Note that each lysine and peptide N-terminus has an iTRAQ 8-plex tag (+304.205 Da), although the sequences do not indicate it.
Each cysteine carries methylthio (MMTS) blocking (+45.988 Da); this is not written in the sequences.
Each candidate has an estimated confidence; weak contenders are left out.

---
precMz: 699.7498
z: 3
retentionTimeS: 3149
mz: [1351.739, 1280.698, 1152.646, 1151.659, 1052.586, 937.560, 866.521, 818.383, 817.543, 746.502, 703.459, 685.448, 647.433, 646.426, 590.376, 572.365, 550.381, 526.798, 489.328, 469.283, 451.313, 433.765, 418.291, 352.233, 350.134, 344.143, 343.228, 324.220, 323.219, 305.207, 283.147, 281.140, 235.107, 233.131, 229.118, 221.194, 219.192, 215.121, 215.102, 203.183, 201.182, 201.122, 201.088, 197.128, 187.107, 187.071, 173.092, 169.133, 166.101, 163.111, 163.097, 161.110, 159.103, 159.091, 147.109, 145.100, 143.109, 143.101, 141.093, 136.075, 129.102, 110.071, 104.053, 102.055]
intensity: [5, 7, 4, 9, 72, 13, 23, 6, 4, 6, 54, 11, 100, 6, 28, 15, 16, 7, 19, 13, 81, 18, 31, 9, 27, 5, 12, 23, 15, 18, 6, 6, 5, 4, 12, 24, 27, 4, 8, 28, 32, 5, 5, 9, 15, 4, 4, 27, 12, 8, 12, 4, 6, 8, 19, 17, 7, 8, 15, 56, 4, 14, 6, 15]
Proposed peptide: LATIYADVEAVPVK
Certainty: 99%
Alternative assignments: none close
Modified residues: only the fixed ones
Theoretical neutral mass: 2096.2343 Da
Error: -3.2 ppm
Share of listed intensity explained: 66%
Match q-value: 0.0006
Order not shown by the fragments: none
Identified fragments:
647.433 y3
451.313 y1
1052.586 b7
136.075 imm(Y)
703.459 b4
418.291 b1
590.376 b3
350.134 int YAD
169.133 int VP-CO
324.220 y3 2+
866.521 b5
489.328 b2
305.207 cleaved tag
550.381 y2
187.107 int DV-CO
572.365 b3-H2O
102.055 imm(E)
937.560 b6
229.118 int VE
685.448 b4-H2O
197.128 int VP
1151.659 b8
215.102 int DV
1280.698 b9
746.502 y4
235.107 int YA
344.143 int DVE
1351.739 b10
201.122 int VE-CO
173.092 int AT
187.071 int AD
817.543 y5

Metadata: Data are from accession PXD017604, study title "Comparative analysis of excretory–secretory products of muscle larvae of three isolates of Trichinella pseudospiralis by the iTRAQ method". This one is from Trichinella pseudospiralis. The sample: material: excretory-secretory products of muscle larvae; time: muscle larva stage; isolates mixed: USA, Australia, Russia (2 channels each). Peptides were produced with trypsin as the protease. What were the spectra measured on? Q Exactive.